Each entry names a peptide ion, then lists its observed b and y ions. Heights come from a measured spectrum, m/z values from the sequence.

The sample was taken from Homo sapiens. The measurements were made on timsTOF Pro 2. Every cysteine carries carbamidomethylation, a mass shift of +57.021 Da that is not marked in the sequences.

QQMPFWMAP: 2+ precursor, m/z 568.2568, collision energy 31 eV
> 388.1649 100.0 b3,
> 504.2275 67.5 y4,
> 632.2861 57.0 b5,
> 818.3654 39.0 b6,
> 949.4059 47.5 b7

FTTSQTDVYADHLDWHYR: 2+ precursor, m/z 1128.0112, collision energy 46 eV
> 350.1711 74.3 b3,
> 661.3205 67.9 y4,
> 880.4047 94.3 b8,
> 889.4315 100.0 y6,
> 1043.4680 71.4 b9

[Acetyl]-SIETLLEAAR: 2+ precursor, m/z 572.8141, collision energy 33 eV
> 446.2358 76.6 y4,
> 473.2242 56.0 b4,
> 559.3198 86.4 y5,
> 672.4039 100.0 y6,
> 699.3923 32.1 b6,
> 773.4516 65.8 y7,
> 902.4942 38.6 y8

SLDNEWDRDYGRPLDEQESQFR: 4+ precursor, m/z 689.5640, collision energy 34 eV
> 316.1503 79.2 b3,
> 322.1874 48.6 y2,
> 430.1932 16.5 b4,
> 450.2459 72.7 y3,
> 537.2780 100.0 y4,
> 559.2358 22.6 b5,
> 666.3206 59.9 y5,
> 731.3577 76.4 y12^2,
> 754.3317 62.7 b12^2,
> 794.3792 42.9 y6,
> 812.8893 17.5 y13^2,
> 870.4028 45.8 y14^2,
> 916.9136 75.5 b15^2,
> 923.4218 85.4 y7,
> 981.4348 68.4 b16^2,
> 1038.4487 75.9 y8,
> 1151.5327 56.6 y9,
> 1248.5854 50.9 y10

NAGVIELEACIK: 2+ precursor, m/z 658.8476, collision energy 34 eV
> 243.1088 82.4 b3,
> 342.1772 97.9 b4,
> 491.2646 92.2 y4,
> 584.3038 69.0 b6,
> 697.3879 70.4 b7,
> 862.4339 100.0 y7,
> 975.5179 49.3 y8,
> 1074.5863 94.4 y9

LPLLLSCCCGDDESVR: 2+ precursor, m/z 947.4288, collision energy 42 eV
> 324.2282 46.1 b3,
> 361.2194 75.3 y3,
> 437.3122 89.6 b4,
> 550.3963 100.0 b5,
> 605.2889 86.8 y5,
> 720.3159 59.3 y6,
> 777.3373 86.8 y7,
> 797.4590 67.0 b7,
> 937.3680 76.4 y8,
> 957.4896 37.9 b8,
> 1097.3987 50.0 y9,
> 1117.5203 37.4 b9,
> 1257.4293 71.4 y10,
> 1344.4613 28.6 y11,
> 1457.5454 59.9 y12

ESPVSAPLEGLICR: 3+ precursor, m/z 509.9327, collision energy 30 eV
> 335.1496 86.7 y2,
> 448.2337 84.9 y3,
> 479.2629 100.0 y8^2,
> 561.3177 32.1 y4,
> 618.3392 90.9 y5,
> 747.3818 34.5 y6,
> 781.4091 65.5 b8,
> 860.4658 72.7 y7